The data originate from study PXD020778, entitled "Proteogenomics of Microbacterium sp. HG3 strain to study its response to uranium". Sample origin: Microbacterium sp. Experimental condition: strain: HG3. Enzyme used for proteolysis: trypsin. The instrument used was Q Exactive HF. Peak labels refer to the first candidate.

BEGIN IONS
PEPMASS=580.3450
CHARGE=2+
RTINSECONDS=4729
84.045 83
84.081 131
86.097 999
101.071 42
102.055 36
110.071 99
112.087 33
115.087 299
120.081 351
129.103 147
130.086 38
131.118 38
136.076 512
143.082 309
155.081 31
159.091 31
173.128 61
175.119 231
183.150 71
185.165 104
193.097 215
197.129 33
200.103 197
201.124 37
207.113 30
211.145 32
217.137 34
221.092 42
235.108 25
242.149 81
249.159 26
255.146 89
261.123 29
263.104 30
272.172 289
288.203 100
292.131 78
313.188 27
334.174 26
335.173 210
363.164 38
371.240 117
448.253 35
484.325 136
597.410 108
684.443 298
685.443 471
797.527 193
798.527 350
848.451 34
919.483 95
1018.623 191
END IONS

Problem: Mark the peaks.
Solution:
- immonium L/I, 86.097
- immonium R-17, 112.087
- a_2, 115.087
- immonium Y, 136.076
- b_2, 143.082
- int(LS-28), 173.128
- y_1, 175.119
- int(GY-28), 193.097
- int(VP), 197.129
- b_3, 200.103
- int(LS), 201.124
- int(GY), 221.092
- y_2-17, 255.146
- y_2, 272.172
- int(AGY), 292.131
- int(GYL), 334.174
- a_4, 335.173
- b_4, 363.164
- y_3, 371.240
- y_4, 484.325
- y_5, 597.410
- y_6, 684.443
- y_7, 797.527

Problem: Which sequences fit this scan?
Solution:
  AAGYLSILVPR: very high, 99%